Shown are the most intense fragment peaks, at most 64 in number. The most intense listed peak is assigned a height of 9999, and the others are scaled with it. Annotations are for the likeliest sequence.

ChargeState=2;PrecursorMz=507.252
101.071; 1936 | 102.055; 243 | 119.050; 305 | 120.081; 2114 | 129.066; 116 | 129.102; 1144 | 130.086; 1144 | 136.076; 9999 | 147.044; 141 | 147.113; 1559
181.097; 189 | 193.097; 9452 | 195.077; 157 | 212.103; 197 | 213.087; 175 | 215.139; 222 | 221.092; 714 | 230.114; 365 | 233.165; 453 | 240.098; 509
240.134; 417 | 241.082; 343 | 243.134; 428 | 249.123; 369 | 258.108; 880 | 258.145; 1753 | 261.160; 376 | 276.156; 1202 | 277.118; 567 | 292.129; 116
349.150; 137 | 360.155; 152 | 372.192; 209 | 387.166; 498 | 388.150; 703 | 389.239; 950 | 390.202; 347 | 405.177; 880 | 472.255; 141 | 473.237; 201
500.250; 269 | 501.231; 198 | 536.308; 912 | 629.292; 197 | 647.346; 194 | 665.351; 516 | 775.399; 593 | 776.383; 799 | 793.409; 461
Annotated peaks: 147.113 = y1+ +K; 276.156 = y2+ +E; 389.239 = y3+ +L; 536.308 = y4+ +F; 665.351 = y5+ +E; 793.409 = y6+ +Q; 221.092 = b2+ +GY; 349.150 = b3+ +Q; 129.102 = y1-H2O+; 130.086 = y1-NH3+; 258.145 = y2-H2O+; 647.346 = y5-H2O+; 775.399 = y6-H2O+; 776.383 = y6-NH3+; 193.097 = a2+; 215.139 = LE-CO internal; 230.114 = QE-CO internal; 233.165 = FL-CO internal; 240.098 = QE-H2O internal; 243.134 = LE internal; 249.123 = EF-CO internal; 258.108 = QE internal; 261.160 = FL internal; 277.118 = EF internal; 292.129 = YQ internal; 372.192 = EFL-H2O internal; 387.166 = QEF-H2O internal; 390.202 = EFL internal; 405.177 = QEF internal; 101.071 = immonium Q; 102.055 = immonium E; 120.081 = immonium F; 136.076 = immonium Y
Candidate: GYQEFLEK
Posterior probability: 0.99
Modified residues: none
Molecular formula: C47H68N10O15
Calculated mass: 1012.4866 Da
Share of listed intensity explained: 92%
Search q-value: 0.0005
Source protein: Alpha-fetoprotein (AFP, P49066)
Taxon: Equus caballus
Observed mass: 1012.489 Da
Order not shown by the fragments: G1-Y2

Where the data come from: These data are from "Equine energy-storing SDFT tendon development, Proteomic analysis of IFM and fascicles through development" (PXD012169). Source species: Equus caballus. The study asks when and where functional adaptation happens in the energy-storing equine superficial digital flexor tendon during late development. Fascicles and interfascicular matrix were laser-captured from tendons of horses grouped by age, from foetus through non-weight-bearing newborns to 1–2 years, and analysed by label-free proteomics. Recorded for this sample: material: superficial digital flexor tendon interfascicular matrix; time: foetus (6-9 months gestation). Proteins were subjected to digestion with trypsin. Mass spectrometer: Q Exactive.